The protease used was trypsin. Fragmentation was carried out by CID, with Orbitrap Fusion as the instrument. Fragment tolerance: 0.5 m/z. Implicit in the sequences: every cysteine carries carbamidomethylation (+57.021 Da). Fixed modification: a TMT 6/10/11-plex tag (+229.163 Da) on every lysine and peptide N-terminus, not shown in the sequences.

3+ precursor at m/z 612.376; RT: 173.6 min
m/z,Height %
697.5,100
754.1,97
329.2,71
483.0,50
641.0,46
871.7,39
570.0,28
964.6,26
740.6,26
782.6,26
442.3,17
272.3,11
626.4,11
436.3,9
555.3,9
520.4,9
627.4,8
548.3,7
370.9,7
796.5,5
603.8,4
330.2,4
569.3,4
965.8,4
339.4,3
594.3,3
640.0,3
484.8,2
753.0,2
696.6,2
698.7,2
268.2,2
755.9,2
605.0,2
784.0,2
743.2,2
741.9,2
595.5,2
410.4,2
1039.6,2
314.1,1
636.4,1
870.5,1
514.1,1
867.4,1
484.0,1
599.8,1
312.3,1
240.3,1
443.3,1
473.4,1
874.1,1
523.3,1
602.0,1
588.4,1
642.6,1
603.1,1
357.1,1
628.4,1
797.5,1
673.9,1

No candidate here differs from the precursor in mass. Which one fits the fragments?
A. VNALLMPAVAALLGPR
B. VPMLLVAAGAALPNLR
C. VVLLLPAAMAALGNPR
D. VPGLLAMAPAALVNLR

Final answer: A, VNALLMPAVAALLGPR. Matches among the b and y ions: 20 for A, 4 for B, 7 for C and 3 for D.

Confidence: 99%
Peak identities: y7+ 697.5, y15++ or b13++ 754.1, y3+ or b1+ 329.2, y10++ 483.0, b11++ 641.0, b6+ 871.7, b9++ 570.0, y10+ 964.6, b5+ 740.6, b14++ 782.6, y4+ 442.3, y2+ 272.3, y6+ 626.4, b6++ 436.3, y5+ 555.3, b8++ 520.4, y11++ 548.3, b5++ 370.9, y8+ 796.5, y10+ 13C 965.8, b7++ 484.8, y8+ 13C 797.5